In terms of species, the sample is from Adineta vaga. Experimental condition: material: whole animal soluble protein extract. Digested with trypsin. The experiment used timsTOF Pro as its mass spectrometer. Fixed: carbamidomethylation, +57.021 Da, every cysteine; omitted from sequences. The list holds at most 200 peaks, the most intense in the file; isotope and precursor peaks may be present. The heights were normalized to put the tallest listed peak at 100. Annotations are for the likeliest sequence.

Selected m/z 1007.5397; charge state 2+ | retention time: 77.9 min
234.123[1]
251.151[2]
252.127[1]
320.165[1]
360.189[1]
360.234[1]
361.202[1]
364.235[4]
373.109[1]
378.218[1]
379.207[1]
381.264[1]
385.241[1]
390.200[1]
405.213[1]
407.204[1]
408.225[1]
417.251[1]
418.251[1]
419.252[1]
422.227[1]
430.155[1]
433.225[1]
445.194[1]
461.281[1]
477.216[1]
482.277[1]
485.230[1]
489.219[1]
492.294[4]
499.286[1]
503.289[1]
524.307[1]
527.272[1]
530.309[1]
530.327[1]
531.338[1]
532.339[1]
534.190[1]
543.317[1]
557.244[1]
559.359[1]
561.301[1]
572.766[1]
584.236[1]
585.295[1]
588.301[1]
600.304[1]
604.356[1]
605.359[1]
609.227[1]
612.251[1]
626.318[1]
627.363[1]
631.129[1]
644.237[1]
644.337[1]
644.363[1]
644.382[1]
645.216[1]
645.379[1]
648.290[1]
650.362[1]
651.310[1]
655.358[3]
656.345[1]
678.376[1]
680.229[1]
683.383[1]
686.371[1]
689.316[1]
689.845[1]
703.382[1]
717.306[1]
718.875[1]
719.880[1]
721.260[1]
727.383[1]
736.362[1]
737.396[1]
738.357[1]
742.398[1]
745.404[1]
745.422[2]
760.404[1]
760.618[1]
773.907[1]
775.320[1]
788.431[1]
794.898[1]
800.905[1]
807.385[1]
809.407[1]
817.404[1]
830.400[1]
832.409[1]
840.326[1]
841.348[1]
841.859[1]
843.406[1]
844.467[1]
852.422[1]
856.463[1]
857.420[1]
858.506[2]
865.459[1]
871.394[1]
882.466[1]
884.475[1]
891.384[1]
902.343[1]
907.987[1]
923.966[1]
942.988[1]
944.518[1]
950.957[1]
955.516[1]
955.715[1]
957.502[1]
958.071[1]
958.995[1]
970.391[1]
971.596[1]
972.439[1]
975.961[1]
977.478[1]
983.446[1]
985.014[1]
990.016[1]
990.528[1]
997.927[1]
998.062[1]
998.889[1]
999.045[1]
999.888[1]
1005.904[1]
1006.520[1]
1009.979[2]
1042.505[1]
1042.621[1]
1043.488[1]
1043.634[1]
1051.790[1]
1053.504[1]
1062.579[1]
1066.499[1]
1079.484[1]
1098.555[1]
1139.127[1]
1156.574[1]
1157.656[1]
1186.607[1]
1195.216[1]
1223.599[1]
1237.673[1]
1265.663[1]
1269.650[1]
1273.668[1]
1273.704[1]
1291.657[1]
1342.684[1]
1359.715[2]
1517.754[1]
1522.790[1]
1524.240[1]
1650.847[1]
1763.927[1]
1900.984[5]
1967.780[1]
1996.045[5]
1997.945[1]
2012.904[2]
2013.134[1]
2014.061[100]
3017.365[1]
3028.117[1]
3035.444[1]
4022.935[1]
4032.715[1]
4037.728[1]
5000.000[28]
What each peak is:
y3 417.25
y4 530.33
y6 745.42
y7 858.51
y8 971.60
y9 1042.62
y10 1157.66
y12 1359.72
y13 1522.79
y14 1650.85
y15 1763.93
y15^2 882.47
y16 1900.98
b2 251.15
b3 364.24
b4 492.29
b5 655.36
b7 857.42
b8 972.44
b9 1043.49
b10 1156.57
b11 1269.65
y12-17 1342.68
y14-17^2 817.40
b11-18^2 626.32
a5 627.36
precursor 2014.06
y3 isotope 418.25
Call: IHLQYSDDALLTNILER
Chance of being right: 99%
Not ruled out: none
Formula: C89H144N24O29 | Theoretical neutral mass: 2013.0531 Da | Matched intensity: 64% | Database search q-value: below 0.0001 | Neutral mass: 2013.065 Da